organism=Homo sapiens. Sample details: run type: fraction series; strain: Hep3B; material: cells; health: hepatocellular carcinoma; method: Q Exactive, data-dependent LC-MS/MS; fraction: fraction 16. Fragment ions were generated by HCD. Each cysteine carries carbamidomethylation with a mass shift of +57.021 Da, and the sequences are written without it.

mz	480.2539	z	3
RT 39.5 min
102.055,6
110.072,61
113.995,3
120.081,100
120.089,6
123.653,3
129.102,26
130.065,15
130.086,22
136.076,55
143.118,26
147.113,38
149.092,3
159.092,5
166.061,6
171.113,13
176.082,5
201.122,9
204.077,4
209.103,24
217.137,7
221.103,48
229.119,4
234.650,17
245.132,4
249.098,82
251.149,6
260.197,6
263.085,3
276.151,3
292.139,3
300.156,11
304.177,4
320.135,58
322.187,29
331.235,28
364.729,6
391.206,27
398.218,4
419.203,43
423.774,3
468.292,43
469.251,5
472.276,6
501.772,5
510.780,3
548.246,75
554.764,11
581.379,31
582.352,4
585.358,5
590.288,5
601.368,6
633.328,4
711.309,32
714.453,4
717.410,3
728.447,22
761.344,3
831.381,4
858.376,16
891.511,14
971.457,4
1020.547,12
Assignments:
102.055	E immonium
110.072	H immonium
120.081	F immonium
129.102	y1-H2O
130.086	y1-NH3
136.076	Y immonium
143.118	internal AV-CO
147.113	y1
171.113	internal AV
201.122	internal VE-CO
209.103	internal HA
221.103	a2
229.119	internal VE
234.650	y4²⁺
249.098	b2
251.149	internal LH
260.197	y2
292.139	a3
300.156	internal AVE
320.135	b3
322.187	internal LHA
331.235	y3
364.729	y6²⁺
391.206	a4
398.218	internal FLH
419.203	b4
468.292	y4
501.772	y8-H2O²⁺
510.780	y8²⁺
548.246	b5
554.764	b9²⁺
581.379	y5
590.288	b10²⁺
711.309	b6
728.447	y6
858.376	b7
891.511	y7
971.457	b8
1020.547	y8
Putative peptide: [-17.0265]-QHAVEYFLHAIK (secure)
Error: -0.4 ppm
Share of listed intensity explained: 90%
Protein match: Vacuolar protein sorting-associated protein 4A (VPS4A, Q9UN37)